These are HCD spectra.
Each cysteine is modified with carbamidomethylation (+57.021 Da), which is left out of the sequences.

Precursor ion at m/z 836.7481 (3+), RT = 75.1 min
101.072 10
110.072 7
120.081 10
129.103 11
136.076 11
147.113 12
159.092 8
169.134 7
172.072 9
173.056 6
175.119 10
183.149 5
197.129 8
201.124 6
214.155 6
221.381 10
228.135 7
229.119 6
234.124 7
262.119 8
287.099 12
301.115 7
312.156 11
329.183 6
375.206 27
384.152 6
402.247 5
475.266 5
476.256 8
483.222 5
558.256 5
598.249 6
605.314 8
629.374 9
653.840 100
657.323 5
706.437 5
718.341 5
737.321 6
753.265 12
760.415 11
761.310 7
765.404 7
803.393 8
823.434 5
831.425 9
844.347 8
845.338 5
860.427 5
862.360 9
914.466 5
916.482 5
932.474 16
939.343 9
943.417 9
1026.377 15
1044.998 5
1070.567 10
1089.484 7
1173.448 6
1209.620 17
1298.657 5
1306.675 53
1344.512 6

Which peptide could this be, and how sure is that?
(carb)-ENPVDYTVQIPPSTTYAITPMK, 99%

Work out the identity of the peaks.
immonium Q 101.072, y1-18 129.103, immonium Y 136.076, y1 147.113, internal PV-28 169.134, b1 173.056, internal PV 197.129, internal TV 201.124, internal VQ 228.135, b2 287.099, internal PVD 312.156, internal TVQ 329.183, y3 375.206, b3 384.152, y4 476.256, b4 483.222, b5 598.249, y11^2 605.314, y12^2 653.840, b6 761.310, y14-18^2 765.404, y7 823.434, b7-18 844.347, b7-17 845.338, b7 862.360, b8-18 943.417, b9 1089.484, y11 1209.620, y12 1306.675

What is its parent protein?
Interleukin enhancer-binding factor 3 (ILF3, Q12906), residues 350 to 371.